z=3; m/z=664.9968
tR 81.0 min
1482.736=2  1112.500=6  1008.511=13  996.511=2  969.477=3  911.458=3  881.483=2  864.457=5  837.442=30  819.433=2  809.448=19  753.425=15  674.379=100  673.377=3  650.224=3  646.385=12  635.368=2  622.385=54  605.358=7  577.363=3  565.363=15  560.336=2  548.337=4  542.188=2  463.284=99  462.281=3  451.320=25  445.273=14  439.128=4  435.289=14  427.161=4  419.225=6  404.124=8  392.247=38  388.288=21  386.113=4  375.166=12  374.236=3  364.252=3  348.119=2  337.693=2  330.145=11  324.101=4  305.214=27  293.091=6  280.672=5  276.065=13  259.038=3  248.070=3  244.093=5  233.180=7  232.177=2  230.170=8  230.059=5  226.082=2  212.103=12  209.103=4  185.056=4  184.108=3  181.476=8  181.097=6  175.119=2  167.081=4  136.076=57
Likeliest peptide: (+304.21)-SAPNYC(+57.02)DQMGNK(+304.21)
Chance of being right: 0.99
Chemical formula: C71[13C]14H135N19[15N]4O27S2 | Precursor mass error: -0.2 ppm | Matched intensity: 80% | Cleavages seen: 11 of 11 | Cleavage: one end was not made by the enzyme
What each peak is: y1 (451.320) | y2 (565.363) | y3 (622.385) | y4 (753.425) | y5 (881.483) | y6 (996.511) | b1 (392.247) | b2 (463.284) | b3 (560.336) | b4 (674.379) | b5 (837.442) | b7 (1112.500) | y2-NH3 (548.337) | y3-NH3 (605.358) | y5-NH3 (864.457) | b2-H2O (445.273) | b5-H2O (819.433) | a1 (364.252) | a2 (435.289) | a4 (646.385) | a5 (809.448) | PN-CO internal (184.108) | PN internal (212.103) | DQ internal (244.093) | C(+57.02)D-CO internal (248.070) | C(+57.02)D internal (276.065) | YC(+57.02) internal (324.101) | PNY internal (375.166) | C(+57.02)DQ internal (404.124) | YC(+57.02)D internal (439.128) | PNYC(+57.02)D internal (650.224) | imm Y (136.076) | whole tag (305.214)

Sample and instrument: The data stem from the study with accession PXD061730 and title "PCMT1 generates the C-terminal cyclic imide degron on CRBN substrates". Organisms in this study: Homo sapiens and Mus musculus. The sample: run type: fraction series; material: hippocampus; tmt channels: wild type and Crbn knockout mice (4 each); fraction: 4. Digested with trypsin. Recorded with HCD fragmentation (instrument: Orbitrap Eclipse).